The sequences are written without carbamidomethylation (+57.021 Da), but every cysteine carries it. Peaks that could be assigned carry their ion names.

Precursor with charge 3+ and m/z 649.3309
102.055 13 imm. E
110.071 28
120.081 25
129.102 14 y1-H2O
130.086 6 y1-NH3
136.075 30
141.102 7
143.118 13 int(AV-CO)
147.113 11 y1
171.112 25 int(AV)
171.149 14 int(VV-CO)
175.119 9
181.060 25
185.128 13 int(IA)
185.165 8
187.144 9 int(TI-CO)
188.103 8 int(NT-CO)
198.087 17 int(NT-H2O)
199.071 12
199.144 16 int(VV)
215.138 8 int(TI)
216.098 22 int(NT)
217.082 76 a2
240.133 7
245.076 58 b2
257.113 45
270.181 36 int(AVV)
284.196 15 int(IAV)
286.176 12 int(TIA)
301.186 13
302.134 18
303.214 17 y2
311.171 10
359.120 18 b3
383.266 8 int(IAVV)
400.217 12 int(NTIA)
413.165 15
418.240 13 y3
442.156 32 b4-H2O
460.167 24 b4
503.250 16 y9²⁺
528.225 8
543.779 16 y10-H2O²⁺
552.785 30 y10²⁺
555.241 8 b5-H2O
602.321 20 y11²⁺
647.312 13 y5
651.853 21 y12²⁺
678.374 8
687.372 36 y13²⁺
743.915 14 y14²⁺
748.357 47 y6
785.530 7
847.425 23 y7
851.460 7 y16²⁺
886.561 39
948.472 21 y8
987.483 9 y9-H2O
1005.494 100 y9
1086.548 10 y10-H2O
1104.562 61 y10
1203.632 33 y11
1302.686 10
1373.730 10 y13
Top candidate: DENTIAVVVGTVTNDDRK
Confidence in the match: 0.99
PTMs: none; Calculated monoisotopic mass: 1944.9752 Da; Explained intensity: 76%; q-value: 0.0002; Organism: Aedes aegypti; Measured neutral mass: 1944.971 Da

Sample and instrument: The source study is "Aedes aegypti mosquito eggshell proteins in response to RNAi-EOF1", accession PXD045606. Derived from Aedes aegypti aegypti. Aedes aegypti females were injected with dsRNA against eggshell organizing factor 1 (EOF1) or a firefly luciferase control, then blood fed. Eggshells from mature follicles were isolated and their proteins compared by proteomics to find proteins changed by EOF1 knockdown. Sample conditions: material: eggshell from mature ovarian follicles; extract: 6 M guanidine hydrochloride extraction, gel band; time: 4 days after blood meal. Cleaved with trypsin. The instrument in this experiment was Q Exactive Plus.